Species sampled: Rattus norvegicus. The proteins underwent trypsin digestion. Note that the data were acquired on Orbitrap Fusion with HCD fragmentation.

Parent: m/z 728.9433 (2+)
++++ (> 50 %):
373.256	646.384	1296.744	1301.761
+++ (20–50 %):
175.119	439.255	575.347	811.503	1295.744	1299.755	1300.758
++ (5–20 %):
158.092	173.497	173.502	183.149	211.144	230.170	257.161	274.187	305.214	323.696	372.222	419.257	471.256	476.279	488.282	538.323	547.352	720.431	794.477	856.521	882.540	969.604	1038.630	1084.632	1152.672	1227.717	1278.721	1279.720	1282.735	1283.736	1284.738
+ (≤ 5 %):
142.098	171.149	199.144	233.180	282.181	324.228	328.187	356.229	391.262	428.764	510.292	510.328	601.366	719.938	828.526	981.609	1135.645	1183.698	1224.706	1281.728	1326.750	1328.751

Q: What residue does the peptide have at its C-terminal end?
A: Residue: arginine (R).

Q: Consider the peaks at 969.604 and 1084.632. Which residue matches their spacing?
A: Measured gap 115.028 versus residue mass 115.027: a match to aspartate (D).

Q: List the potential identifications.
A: (tmtpro)-NGVAPIIDVVR, probability 99%

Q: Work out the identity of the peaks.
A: y1-NH3 158.092, int. VV-CO 171.149, y1 175.119, int. PI-CO 183.149, int. VV 199.144, int. PI 211.144, y2-NH3 257.161, y2 274.187, int. API 282.181, intact tag 305.214, int. PII 324.228, int. IDV 328.187, y3-NH3 356.229, y3 373.256, a1 391.262, b1 419.257, int. PIID 439.255, y4-NH3 471.256, b2 476.279, y4 488.282, int. PIIDV 538.323, a3 547.352, b3 575.347, y5 601.366, b4 646.384, precursor-H2O++ 719.938, precursor-NH3++ 720.431, y7-NH3 794.477, y7 811.503, a6 828.526, b6 856.521, y8 882.540, b7 969.604, y9 981.609, y10 1038.630, b8 1084.632, b9 1183.698